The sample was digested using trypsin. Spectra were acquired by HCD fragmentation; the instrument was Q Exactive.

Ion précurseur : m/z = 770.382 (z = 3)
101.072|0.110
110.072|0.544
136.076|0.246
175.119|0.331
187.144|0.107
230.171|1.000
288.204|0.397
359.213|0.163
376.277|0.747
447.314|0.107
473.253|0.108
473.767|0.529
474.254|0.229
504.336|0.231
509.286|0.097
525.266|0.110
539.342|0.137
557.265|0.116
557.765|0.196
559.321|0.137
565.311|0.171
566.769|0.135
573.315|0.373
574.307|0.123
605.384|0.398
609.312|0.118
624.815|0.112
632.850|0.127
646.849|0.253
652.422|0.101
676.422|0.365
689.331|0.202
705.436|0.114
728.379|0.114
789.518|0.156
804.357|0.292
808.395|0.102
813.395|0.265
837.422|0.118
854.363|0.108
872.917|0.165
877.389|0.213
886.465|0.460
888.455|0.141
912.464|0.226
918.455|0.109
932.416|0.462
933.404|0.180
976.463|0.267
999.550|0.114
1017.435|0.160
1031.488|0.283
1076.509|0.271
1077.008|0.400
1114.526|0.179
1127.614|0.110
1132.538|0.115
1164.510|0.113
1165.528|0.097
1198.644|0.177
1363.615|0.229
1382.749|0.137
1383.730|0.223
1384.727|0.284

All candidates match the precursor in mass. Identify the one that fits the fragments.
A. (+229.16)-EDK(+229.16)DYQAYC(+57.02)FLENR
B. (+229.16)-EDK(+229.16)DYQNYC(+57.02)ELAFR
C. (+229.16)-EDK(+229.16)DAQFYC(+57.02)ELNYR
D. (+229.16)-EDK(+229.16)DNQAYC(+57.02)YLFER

C, peptide (+229.16)-EDK(+229.16)DAQFYC(+57.02)ELNYR.

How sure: confident, 99%
What each peak is:
101.07  Imm-Q
136.08  Imm-Y
175.12  y1
230.17  tag ion
359.21  b1
473.77  b4²⁺
509.29  b5²⁺
565.31  y4
573.32  b6²⁺
646.85  b7²⁺
728.38  b8²⁺
808.40  b9²⁺
872.92  b10²⁺
918.46  y12²⁺
999.55  b5-H2O
1127.61  b6-H2O
1164.51  y8
1363.62  y10